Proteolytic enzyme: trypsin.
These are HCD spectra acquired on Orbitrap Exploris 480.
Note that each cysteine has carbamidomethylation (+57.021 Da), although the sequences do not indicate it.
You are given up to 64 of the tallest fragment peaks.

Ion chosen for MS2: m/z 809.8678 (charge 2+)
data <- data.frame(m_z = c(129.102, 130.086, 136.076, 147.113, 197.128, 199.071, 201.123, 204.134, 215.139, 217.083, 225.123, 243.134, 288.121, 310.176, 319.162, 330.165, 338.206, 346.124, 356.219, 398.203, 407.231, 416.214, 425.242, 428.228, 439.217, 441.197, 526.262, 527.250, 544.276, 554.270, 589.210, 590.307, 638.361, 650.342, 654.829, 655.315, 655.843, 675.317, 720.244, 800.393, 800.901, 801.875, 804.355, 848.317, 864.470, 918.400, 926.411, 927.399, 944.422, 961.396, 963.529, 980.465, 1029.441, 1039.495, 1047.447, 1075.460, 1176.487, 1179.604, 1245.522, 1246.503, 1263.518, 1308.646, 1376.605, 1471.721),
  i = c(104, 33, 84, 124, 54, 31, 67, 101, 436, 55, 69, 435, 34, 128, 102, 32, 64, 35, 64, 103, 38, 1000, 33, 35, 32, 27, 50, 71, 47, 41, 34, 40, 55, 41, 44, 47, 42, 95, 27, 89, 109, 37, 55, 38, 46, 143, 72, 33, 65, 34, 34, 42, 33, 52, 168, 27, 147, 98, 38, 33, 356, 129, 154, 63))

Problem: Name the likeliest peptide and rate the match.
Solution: EILSEENEMQPN[Deamidated]GK
Confidence: 99%

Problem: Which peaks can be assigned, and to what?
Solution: 147.113: y1+ +K, 204.134: y2+ +G, 319.162: y3+ +N[Deamidated], 416.214: y4+ +P, 544.276: y5+ +Q, 675.317: y6+ +M, 804.355: y7+ +E, 918.400: y8+ +N, 1047.447: y9+ +E, 1176.487: y10+ +E, 1263.518: y11+ +S, 1376.605: y12+ +L, 243.134: b2+ +EI, 356.219: b3+ +L, 944.422: b8+, 1075.460: b9+ +M, 129.102: y1-H2O+, 130.086: y1-NH3+, 398.203: y4-H2O+, 527.250: y5-NH3+, 1029.441: y9-H2O+, 225.123: b2-H2O+, 338.206: b3-H2O+, 425.242: b4-H2O+, 926.411: b8-H2O+, 927.399: b8-NH3+, 215.139: a2+, 199.071: internal-SE-H2O, 201.123: internal-LS, 217.083: internal-SE, 330.165: internal-LSE, 346.124: internal-SEE

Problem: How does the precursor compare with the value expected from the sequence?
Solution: Expected m/z 809.8669; deviation +1.1 ppm.